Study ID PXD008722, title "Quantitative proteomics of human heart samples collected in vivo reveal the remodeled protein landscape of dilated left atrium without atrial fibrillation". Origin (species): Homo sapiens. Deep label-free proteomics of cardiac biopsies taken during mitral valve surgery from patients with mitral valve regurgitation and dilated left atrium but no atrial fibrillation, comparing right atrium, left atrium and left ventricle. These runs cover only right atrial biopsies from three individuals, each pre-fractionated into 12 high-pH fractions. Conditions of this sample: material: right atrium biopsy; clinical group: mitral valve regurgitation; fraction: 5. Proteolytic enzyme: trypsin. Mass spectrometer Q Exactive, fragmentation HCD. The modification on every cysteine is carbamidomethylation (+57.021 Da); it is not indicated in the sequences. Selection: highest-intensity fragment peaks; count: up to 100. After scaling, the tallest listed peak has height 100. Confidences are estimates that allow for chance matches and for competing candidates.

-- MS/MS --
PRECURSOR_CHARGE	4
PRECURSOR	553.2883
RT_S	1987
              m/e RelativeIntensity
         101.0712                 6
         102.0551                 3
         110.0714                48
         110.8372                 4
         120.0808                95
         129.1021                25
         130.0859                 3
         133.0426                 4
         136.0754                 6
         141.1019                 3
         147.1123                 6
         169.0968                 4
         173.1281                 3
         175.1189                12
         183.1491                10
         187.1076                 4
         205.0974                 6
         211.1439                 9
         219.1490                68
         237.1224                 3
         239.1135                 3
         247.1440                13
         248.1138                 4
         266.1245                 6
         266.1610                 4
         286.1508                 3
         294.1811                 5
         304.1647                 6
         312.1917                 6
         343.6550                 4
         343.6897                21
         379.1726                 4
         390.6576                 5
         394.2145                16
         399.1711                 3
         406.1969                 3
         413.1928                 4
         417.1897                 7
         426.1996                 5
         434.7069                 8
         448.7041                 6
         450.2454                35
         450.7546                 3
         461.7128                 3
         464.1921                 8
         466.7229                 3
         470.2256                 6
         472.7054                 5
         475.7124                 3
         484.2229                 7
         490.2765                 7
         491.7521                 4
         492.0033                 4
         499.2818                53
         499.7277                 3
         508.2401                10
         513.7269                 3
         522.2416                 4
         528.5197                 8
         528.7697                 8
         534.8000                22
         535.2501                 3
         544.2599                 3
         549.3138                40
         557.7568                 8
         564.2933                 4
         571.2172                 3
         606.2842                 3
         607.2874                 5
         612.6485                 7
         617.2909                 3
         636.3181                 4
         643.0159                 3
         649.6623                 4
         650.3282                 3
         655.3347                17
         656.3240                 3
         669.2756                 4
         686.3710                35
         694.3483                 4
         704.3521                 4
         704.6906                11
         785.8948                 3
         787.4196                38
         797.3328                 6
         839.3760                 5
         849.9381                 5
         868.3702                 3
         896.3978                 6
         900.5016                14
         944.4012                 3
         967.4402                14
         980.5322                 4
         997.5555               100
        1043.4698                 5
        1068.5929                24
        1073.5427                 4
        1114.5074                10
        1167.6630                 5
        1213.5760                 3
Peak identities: y1 +R at 175.1189 | y3 +FQ at 450.2454 | y4 +V at 549.3138 | y5 +H at 686.3710 | y5 2+ at 343.6897 | y6 +T at 787.4196 | y6 2+ at 394.2145 | y7 +L at 900.5016 | y7 2+ at 450.7546 | y8 +P at 997.5555 | y8 2+ at 499.2818 | y9 +A at 1068.5929 | y9 2+ at 534.8000 | y10 +V at 1167.6630 | y13 2+ +DCQ at 785.8948 | y14 2+ +K at 849.9381 | y15 3+ +H at 612.6485 | y17 3+ +GA at 655.3347 | y17 4+ at 491.7521 | y18 3+ +F at 704.3521 | y18 4+ at 528.5197 | b2 +VF at 247.1440 | b3 +G at 304.1647 | b9 at 1043.4698 | b9 2+ at 522.2416 | b11 +VA at 1213.5760 | b11 2+ at 607.2874 | y8-NH3 at 980.5322 | y8-H2O 2+ at 490.2765 | b3-H2O at 286.1508 | b9-NH3 2+ at 513.7269 | a2 at 219.1490 | int(AP-CO) at 141.1019 | int(AP) at 169.0968 | int(PL-CO) at 183.1491 | int(FG) at 205.0974 | int(PL) at 211.1439 | int(TH) at 239.1135 | int(GAH) at 266.1245 | int(HK) at 266.1610 | int(PLT-H2O) at 294.1811 | int(PLT) at 312.1917 | int(FGAH) at 413.1928 | immonium Q at 101.0712 | immonium H at 110.0714 | immonium F at 120.0808 | immonium C(cam) at 133.0426 | y17 4+ M+1 at 492.0033 | y18 4+ M+1 at 528.7697 | y18 3+ M+1 at 704.6906
What it could be:
  VFGAHKDCQVAPLTHVFQR: 0.99
PTMs: only the fixed ones | Monoisotopic mass: 2209.1215 Da | Precursor error: +1.2 ppm | Explained intensity: 76% | Cleavages seen: 15 of 18 | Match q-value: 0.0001 | Species: Homo sapiens